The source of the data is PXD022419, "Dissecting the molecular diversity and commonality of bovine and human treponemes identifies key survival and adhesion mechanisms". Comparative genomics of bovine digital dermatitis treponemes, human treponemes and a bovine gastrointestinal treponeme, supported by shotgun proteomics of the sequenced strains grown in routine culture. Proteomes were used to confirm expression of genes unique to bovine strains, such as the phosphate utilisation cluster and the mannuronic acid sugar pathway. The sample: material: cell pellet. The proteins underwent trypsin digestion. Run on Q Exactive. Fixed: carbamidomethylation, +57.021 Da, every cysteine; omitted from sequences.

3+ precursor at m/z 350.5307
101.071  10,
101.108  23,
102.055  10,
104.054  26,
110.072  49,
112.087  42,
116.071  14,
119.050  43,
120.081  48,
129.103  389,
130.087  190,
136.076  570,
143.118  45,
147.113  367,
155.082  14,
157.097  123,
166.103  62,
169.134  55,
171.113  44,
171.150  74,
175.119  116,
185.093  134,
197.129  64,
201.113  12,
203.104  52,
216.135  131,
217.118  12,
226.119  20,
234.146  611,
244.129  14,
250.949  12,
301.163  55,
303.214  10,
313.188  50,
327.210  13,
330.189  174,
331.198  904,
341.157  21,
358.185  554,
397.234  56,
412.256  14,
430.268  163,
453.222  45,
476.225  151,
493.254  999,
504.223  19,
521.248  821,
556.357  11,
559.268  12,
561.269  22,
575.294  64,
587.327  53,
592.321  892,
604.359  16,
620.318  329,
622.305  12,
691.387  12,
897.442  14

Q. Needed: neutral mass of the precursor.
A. Result 1048.570 Da; calc: (m/z − 1.00728) × 3.

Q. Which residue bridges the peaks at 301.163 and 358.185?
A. The residue mass of glycine (G) is 57.021, which matches the gap of 57.022.

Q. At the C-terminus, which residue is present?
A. K, lysine.

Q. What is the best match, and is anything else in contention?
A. RSGGYVVPSK (high)

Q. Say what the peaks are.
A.
* 493.254 = a5
* 331.198 = y3
* 592.321 = a6
* 521.248 = b5
* 234.146 = y2
* 136.076 = imm(Y)
* 358.185 = b4
* 129.103 = y1-H2O
* 147.113 = y1
* 620.318 = b6
* 130.087 = y1-NH3
* 330.189 = a4
* 430.268 = y4
* 185.093 = PS internal
* 216.135 = y2-H2O
* 157.097 = y3-H2O++
* 197.129 = VP internal
* 166.103 = y3++
* 169.134 = VP-CO internal
* 301.163 = b3
* 313.188 = y3-H2O
* 112.087 = imm(R-NH3)
* 101.108 = imm(K)
* 341.157 = b4-NH3
* 504.223 = b5-NH3
* 412.256 = y4-H2O
* 217.118 = y2-NH3

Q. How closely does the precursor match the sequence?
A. The calculated m/z equals 350.5295; accordingly, the error equals +3.5 ppm.

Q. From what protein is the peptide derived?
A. DUF4105 domain-containing protein (FUT82_14445, A0AAE6M931, Treponema phagedenis), residues 173 to 182.

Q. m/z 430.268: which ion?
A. The m/z 430.268 peak is y4, meaning the last 4 residues (VPSK), charge 1+.